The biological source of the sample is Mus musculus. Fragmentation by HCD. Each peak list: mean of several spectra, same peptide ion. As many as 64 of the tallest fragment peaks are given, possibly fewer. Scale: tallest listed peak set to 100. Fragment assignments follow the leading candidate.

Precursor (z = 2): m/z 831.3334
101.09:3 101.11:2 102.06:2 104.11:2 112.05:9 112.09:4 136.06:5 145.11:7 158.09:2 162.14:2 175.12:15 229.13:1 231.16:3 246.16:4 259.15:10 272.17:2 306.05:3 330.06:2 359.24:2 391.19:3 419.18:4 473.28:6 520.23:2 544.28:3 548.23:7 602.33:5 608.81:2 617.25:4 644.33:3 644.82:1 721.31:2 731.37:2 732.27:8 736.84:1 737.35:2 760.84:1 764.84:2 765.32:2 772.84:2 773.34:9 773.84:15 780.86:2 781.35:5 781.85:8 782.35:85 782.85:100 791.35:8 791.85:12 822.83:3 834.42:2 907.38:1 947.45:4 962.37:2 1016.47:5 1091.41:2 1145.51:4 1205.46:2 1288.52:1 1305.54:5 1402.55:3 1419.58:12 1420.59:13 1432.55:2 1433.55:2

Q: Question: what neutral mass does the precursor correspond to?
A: 1660.652 Da, found by subtracting 1.00728 from the m/z and multiplying the difference by 2.

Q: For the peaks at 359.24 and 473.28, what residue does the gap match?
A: Gap: 114.04 | Match: asparagine (N) | Residue mass: 114.04

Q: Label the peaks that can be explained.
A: 102.06 -> E immonium | 112.09 -> R-NH3 immonium | 145.11 -> cleaved tag | 158.09 -> y1-NH3 | 175.12 -> y1 | 229.13 -> y2-NH3 | 231.16 -> a1 | 246.16 -> y2 | 259.15 -> b1 | 359.24 -> y3 | 391.19 -> a2 | 419.18 -> b2 | 473.28 -> y4 | 520.23 -> a3 | 548.23 -> b3 | 602.33 -> y5 | 617.25 -> b4-H3PO4 | 731.37 -> y6 | 732.27 -> b5-H3PO4 | 782.35 -> prec-H3PO4(2+) | 782.85 -> prec-H3PO4(2+) isotope | 822.83 -> prec-NH3(2+) | 947.45 -> y8 | 962.37 -> b7-H3PO4 | 1016.47 -> y9-H3PO4 | 1091.41 -> b8-H3PO4 | 1145.51 -> y10-H3PO4 | 1205.46 -> b9-H3PO4 | 1305.54 -> y11-H3PO4

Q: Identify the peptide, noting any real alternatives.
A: [+144.1021]-NC[+57.0215]ES[+79.9663]DTEENIAR
Confidence: 99%

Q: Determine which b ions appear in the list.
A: b1, b2 and b3.

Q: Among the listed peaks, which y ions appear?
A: y1, y2, y3, y4, y5, y6 and y8.

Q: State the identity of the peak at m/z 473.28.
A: mz=473.28; ion=y4; description=the last 4 residues (NIAR), charge 1+